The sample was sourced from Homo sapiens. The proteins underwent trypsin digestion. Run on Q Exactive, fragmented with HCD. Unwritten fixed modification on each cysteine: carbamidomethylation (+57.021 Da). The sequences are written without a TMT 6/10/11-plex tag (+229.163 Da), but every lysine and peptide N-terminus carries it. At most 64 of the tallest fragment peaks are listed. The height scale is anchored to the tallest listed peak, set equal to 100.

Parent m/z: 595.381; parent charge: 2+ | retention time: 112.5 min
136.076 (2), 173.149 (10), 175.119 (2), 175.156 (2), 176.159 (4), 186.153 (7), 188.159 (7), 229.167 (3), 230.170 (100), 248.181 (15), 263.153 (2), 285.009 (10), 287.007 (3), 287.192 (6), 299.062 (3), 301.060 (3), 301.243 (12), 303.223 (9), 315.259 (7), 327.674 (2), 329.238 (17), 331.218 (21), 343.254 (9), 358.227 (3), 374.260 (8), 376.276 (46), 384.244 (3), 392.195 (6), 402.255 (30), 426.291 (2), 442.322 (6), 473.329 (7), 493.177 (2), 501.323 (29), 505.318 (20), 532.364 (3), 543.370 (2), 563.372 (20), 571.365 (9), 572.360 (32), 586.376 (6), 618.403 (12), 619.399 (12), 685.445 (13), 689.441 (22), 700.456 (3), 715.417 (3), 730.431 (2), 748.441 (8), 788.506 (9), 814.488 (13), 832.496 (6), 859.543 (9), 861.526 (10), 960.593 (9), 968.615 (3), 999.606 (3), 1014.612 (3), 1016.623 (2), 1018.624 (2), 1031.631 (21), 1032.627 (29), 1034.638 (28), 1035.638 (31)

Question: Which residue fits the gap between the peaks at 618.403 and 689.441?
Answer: Delta = 71.038; match: alanine (A) (residue mass 71.037).

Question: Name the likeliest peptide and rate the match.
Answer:
1) TAVAIEK (prob. 99%)

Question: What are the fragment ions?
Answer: 230.170 intact tag | 303.223 a1 | 331.218 b1 | 374.260 a2 | 376.276 y1 | 384.244 b2-H2O | 402.255 b2 | 473.329 a3 | 501.323 b3 | 505.318 y2 | 572.360 b4 | 586.376 prec-H2O++ | 618.403 y3 | 685.445 b5 | 689.441 y4 | 788.506 y5 | 814.488 b6 | 859.543 y6

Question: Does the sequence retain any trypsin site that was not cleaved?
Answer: None present.

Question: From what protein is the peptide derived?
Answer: Protein Niban 1 (NIBAN1, Q9BZQ8), residues 469 to 475.